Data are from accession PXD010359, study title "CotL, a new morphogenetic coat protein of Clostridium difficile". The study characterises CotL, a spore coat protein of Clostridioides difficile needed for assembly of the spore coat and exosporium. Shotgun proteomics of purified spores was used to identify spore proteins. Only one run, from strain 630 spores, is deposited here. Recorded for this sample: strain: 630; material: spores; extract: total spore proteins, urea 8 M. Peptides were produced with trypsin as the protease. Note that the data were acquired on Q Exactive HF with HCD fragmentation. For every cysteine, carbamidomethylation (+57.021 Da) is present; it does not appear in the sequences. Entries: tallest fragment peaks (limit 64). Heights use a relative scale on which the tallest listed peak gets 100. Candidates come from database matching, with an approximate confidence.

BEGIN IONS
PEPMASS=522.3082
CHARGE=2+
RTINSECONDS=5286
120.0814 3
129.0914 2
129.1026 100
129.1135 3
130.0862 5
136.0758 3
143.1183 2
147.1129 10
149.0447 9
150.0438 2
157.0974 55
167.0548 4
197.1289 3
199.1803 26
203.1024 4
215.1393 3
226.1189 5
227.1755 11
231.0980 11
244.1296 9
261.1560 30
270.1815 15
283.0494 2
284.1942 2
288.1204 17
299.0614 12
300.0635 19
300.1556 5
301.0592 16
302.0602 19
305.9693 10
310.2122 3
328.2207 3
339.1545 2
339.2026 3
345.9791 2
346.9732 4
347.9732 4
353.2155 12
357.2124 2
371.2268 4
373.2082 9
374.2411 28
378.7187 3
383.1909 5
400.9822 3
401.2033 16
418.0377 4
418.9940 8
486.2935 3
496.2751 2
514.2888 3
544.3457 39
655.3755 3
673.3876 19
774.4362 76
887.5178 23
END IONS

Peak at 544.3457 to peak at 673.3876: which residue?
Subtraction gives 129.0419, which matches the residue mass of glutamate (E) (129.0426).

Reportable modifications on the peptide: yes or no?
Yes, carbamylation on the N-terminus.

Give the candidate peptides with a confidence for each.
[+43.0058]-LITEGILNK [fairly high]

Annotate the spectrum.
{"129.10": "a(1)", "130.09": "y(1)-NH3", "147.11": "y(1)", "157.10": "b(1)", "197.13": "internal IT-H2O", "199.18": "internal IL-CO", "203.10": "internal TE-CO", "215.14": "internal IT", "227.18": "internal IL", "231.10": "internal TE", "244.13": "y(2)-NH3", "261.16": "y(2)", "270.18": "b(2)", "288.12": "internal TEG", "300.16": "internal EGI", "353.22": "b(3)-H2O", "357.21": "y(3)-NH3", "371.23": "b(3)", "374.24": "y(3)", "378.72": "y(7)-H2O²⁺", "401.20": "internal ITEG", "544.35": "y(5)", "655.38": "y(6)-H2O", "673.39": "y(6)", "774.44": "y(7)", "887.52": "y(8)"}

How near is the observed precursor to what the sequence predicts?
Calculation gives m/z 522.3084, hence an error of -0.4 ppm.